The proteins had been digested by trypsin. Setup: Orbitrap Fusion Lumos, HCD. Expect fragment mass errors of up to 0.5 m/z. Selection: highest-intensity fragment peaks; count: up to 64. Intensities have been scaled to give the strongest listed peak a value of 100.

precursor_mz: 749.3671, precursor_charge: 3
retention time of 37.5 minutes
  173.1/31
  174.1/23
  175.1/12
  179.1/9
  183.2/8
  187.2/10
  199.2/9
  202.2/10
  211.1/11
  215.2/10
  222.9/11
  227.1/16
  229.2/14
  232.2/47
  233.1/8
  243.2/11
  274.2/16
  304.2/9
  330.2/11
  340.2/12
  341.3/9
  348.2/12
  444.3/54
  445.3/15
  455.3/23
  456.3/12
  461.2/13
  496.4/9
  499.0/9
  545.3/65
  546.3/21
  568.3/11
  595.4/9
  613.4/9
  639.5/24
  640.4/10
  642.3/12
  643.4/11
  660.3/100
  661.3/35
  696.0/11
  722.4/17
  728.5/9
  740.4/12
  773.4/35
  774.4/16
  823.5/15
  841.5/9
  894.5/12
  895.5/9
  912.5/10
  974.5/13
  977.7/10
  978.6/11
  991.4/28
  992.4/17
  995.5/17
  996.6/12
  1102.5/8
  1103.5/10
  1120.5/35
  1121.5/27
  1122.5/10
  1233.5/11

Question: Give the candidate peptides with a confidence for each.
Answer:
#1 TATPEIDLATLEW(+31.99)IDTPDGR, probability 90%

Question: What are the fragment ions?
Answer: b2 173.1; y2-NH3 215.2; y4²⁺ 222.9; y2 232.2; b3 274.2; y3-NH3 330.2; y4 444.3; y4 isotope 445.3; y8²⁺ 496.4; y5 545.3; y5 isotope 546.3; b6-H2O 595.4; b6 613.4; y6-H2O 642.3; y6 660.3; y6 isotope 661.3; b7 or b13-H2O²⁺ 728.5; y7 773.4; y7 isotope 774.4; b8-H2O 823.5; b8 841.5; b9-H2O 894.5; b9-H2O isotope 895.5; b9 912.5; y8-NH3 974.5; y8 991.4; y8 isotope 992.4; b10-H2O 995.5; b10-H2O isotope 996.6; y9-H2O 1102.5; y9 1120.5; y9 isotope 1121.5; y10 1233.5

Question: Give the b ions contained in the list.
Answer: b2, b3, b6, b8 and b9.

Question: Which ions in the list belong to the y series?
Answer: y2, y4, y5, y6, y7, y8, y9 and y10.

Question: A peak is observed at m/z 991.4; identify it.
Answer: The annotation at m/z 991.4 is y8, which stands for the last 8 residues (WIDTPDGR), charge 1+.